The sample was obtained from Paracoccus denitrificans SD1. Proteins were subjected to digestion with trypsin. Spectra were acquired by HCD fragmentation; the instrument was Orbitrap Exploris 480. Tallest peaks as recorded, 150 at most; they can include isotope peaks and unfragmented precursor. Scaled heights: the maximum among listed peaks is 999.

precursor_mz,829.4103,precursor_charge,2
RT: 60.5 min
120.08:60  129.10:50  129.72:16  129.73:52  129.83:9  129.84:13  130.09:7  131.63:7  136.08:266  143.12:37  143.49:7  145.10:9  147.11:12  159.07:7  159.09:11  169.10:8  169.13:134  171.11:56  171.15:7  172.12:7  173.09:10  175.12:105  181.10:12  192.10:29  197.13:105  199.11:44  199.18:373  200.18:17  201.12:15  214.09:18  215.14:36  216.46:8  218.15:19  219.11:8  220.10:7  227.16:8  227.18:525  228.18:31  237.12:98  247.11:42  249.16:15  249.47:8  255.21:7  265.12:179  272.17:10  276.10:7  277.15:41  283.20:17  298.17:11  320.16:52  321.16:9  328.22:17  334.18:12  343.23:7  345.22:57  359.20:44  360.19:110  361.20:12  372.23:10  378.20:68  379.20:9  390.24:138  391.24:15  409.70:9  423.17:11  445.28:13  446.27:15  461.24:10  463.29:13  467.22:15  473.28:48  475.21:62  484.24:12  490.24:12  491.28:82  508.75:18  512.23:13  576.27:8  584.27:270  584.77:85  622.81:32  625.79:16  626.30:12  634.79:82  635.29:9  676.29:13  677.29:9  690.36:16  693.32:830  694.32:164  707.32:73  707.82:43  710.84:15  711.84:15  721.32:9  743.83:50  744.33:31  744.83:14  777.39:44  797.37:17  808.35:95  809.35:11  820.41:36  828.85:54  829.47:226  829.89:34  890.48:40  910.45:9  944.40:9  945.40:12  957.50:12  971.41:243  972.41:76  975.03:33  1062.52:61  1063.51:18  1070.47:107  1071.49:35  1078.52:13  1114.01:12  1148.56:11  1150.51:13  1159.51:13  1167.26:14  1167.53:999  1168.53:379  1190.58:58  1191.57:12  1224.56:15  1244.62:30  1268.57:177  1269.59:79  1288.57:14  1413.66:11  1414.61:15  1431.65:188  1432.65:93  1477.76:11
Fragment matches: 136.08 = imm. Y | 169.13 = PV-CO internal | 171.11 = TP-CO internal | 172.12 = TP-CO internal+i | 175.12 = y1 | 181.10 = TP-H2O internal | 197.13 = PV internal | 199.11 = TP internal | 199.18 = a2 | 200.18 = a2+i | 227.18 = b2 | 228.18 = b2+i | 237.12 = YT-CO internal | 247.11 = YT-H2O internal | 249.16 = LY-CO internal | 265.12 = YT internal | 277.15 = LY internal | 298.17 = TPV internal | 360.19 = PVY internal | 361.20 = PVY internal+i | 372.23 = b3-H2O | 378.20 = LYT internal | 379.20 = LYT internal+i | 390.24 = b3 | 391.24 = b3+i | 461.24 = YTPV internal | 463.29 = a4 | 467.22 = y3 | 473.28 = b4-H2O | 475.21 = PVYD internal | 491.28 = b4 | 584.27 = y9^2 | 584.77 = y9^2+i | 625.79 = y10-H2O^2 | 634.79 = y10^2 | 676.29 = y5-NH3 | 693.32 = y5 | 694.32 = y5+i | 707.32 = y11-H2O^2 | 707.82 = y11-H2O^2+i | 808.35 = y6 | 809.35 = y6+i | 820.41 = precursor-H2O^2 | 971.41 = y7 | 972.41 = y7+i | 1070.47 = y8 | 1150.51 = y9-NH3 | 1167.53 = y9 | 1168.53 = y9+i | 1268.57 = y10 | 1269.59 = y10+i | 1414.61 = y11-NH3 | 1431.65 = y11 | 1432.65 = y11+i
Call: ILYTPVYDPEYER - confident
Modified residues: none
Elemental formula: C78H112N16O24
Theoretical neutral mass: 1656.8035 Da
Precursor mass error: +1.5 ppm
Bond coverage: 9 of 12
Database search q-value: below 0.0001
Organism: Paracoccus denitrificans
Residues whose order the peaks leave open: P9-E10, Y11-E12